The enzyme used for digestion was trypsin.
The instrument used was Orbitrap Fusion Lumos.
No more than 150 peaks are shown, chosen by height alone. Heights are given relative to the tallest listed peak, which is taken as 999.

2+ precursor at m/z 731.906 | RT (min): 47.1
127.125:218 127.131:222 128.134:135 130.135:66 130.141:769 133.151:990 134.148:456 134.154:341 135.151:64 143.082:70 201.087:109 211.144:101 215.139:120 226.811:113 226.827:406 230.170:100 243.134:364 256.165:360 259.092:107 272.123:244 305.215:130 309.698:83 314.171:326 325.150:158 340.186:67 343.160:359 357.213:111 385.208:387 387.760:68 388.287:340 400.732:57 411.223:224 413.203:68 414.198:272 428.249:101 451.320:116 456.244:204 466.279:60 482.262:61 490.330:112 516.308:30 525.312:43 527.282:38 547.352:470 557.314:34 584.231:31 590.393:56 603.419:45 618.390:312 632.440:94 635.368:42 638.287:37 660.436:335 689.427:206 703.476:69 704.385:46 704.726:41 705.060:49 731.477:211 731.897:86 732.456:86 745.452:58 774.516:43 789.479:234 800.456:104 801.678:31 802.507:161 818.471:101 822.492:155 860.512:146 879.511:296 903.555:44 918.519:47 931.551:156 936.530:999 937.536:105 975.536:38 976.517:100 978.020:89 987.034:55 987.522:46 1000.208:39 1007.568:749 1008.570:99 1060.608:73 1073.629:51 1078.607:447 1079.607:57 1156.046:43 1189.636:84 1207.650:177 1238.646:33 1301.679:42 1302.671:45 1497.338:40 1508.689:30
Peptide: AAIEAAGGK(tmtpro)IEE [near certain, 99%]
Molecular formula: C57[13C]7H108N14[15N]2O22
Calculated mass: 1461.8000 Da
Cleavages seen: 8 of 11
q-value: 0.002
Observed mass: 1461.797 Da
Residues whose order the peaks leave open: I10-E12
Fragment annotation:
  127.125 reporter ion
  127.131 reporter ion
  128.134 reporter ion
  130.135 reporter ion
  130.141 reporter ion
  133.151 reporter ion
  134.148 reporter ion
  134.154 reporter ion
  135.151 reporter ion
  143.082 b2
  256.165 b3
  259.092 y2-H2O
  272.123 EAA internal
  305.215 intact tag
  314.171 AIE internal
  357.213 a4
  385.208 b4
  428.249 a5
  456.244 b5
  527.282 b6
  547.352 GGK(tmtpro) internal
  603.419 GK(tmtpro)I internal
  618.390 AGGK(tmtpro) internal
  660.436 GGK(tmtpro)I internal
  732.456 GK(tmtpro)IE internal
  822.492 y4
  879.511 y5
  918.519 y6-H2O
  936.530 y6
  937.536 y6 isotope
  1007.568 y7
  1008.570 y7 isotope
  1073.629 b9
  1078.607 y8
  1079.607 y8 isotope
  1189.636 y9-H2O
  1207.650 y9